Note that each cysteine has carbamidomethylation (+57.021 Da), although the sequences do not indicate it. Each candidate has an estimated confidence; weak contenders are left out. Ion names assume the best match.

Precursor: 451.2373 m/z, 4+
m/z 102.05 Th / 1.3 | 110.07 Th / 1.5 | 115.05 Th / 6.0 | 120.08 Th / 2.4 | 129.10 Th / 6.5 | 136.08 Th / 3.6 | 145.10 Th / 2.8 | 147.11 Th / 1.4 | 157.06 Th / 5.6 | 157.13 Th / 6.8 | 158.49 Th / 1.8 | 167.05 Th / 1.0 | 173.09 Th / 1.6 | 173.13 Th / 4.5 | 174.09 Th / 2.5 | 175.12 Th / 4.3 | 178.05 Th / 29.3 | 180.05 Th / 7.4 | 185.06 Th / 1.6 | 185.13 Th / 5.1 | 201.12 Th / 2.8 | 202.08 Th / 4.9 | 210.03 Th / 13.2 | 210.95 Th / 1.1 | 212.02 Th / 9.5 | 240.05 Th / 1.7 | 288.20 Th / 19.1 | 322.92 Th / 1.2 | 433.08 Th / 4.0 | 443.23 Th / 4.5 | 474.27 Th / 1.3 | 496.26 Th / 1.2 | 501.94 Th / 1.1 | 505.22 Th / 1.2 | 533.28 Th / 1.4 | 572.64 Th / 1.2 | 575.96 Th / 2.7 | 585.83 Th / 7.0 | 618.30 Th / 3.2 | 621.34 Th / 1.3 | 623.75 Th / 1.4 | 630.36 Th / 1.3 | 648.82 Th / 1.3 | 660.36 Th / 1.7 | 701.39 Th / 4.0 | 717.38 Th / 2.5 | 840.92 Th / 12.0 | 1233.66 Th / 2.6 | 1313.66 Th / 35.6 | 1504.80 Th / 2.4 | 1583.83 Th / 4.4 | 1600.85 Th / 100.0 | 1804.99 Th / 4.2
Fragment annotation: 175.12 y(1), 288.20 y(2), 533.28 y(8)(2+), 1233.66 y(10), 501.94 y(12)(3+), 1600.85 y(13), 202.08 b(2), 1583.83 y(13)-NH3, 185.06 b(2)-NH3, 174.09 a(2), 145.10 int. AT-CO, 173.09 int. AT, 102.05 imm(E), 136.08 imm(Y)
Leading candidate: SNPNRPATEIYRDLR
P(correct): 90%
Modifications: none
Formula: C76H124N26O25
Intensity explained: 43%
Bond coverage: 6 of 14
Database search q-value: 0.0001
Species: Escherichia coli
Observed mass: 1800.920 Da
Stretches of unproven order: S1-N2, N4-R5, P6-A7, T8-D13

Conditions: Organism: Escherichia coli. Recorded for this sample: strain: chi1488 (minicell-producing); material: minicells (cell poles); extract: anti-GFP pull-down of MS2-GFP-bound RNA, on-bead tryptic digest. Digestion was done with trypsin. Source instrument: Q Exactive Plus. Fragments with a clear isotope pattern were recalculated as singly charged ions.